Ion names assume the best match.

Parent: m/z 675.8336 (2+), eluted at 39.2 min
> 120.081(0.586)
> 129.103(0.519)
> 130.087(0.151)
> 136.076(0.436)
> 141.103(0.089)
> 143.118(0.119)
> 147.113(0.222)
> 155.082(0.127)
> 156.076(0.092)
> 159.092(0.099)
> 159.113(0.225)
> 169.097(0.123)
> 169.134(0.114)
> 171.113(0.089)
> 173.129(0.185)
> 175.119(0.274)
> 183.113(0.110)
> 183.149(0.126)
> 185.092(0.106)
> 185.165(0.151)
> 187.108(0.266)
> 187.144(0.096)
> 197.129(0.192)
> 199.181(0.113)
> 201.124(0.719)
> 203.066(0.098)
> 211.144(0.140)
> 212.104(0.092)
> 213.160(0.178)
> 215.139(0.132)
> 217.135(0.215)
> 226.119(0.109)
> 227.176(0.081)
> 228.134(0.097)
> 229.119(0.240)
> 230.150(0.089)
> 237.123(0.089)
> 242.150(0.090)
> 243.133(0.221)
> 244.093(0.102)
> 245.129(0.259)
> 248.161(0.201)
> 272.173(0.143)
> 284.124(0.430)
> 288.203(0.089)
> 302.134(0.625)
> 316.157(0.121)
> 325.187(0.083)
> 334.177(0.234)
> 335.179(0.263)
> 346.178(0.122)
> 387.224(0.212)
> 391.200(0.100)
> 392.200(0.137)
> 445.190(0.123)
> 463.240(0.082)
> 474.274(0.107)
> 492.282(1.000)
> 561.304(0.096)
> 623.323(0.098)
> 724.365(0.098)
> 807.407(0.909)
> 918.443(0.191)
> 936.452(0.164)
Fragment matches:
m/z 147.113: y1 +K
m/z 248.161: y2 +T
m/z 492.282: y4 +PF
m/z 623.323: y5 +M
m/z 807.407: y7 +PS
m/z 936.452: y8 +E
m/z 187.108: b2 +VS
m/z 302.134: b3 +D
m/z 129.103: y1-H2O
m/z 130.087: y1-NH3
m/z 230.150: y2-H2O
m/z 474.274: y4-H2O
m/z 918.443: y8-H2O
m/z 169.097: b2-H2O
m/z 284.124: b3-H2O
m/z 159.113: a2
m/z 185.092: PS internal
m/z 201.124: DI-CO internal
m/z 203.066: SD internal
m/z 215.139: IE-CO internal
m/z 217.135: PF-CO internal
m/z 229.119: DI internal
m/z 243.133: IE internal
m/z 245.129: PF internal
m/z 346.178: PFT internal
m/z 445.190: SDIE internal
m/z 120.081: F immonium
Best match: VSDIEPSMPFTK
Reliability: 99%
Close rivals: none
Formula: C60H95N13O20S
Backbone bonds with an ion: 8 of 11
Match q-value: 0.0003
Source protein: Presequence protease, mitochondrial (Pitrm1, Q8K411)
Precursor neutral mass: 1349.653 Da
Stretches of unproven order: V1-S2, P6-S7, P9-F10

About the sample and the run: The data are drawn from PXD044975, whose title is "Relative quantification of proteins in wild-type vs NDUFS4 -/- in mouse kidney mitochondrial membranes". The specimen is from Mus musculus. Sample details: material: kidney mitochondrial membranes; genotype: Ndufs4 knockout (-/-); health: Leigh syndrome model; time: age 4-5 weeks. Proteins were proteolysed with trypsin. Which instrument and fragmentation? Q Exactive HF and HCD.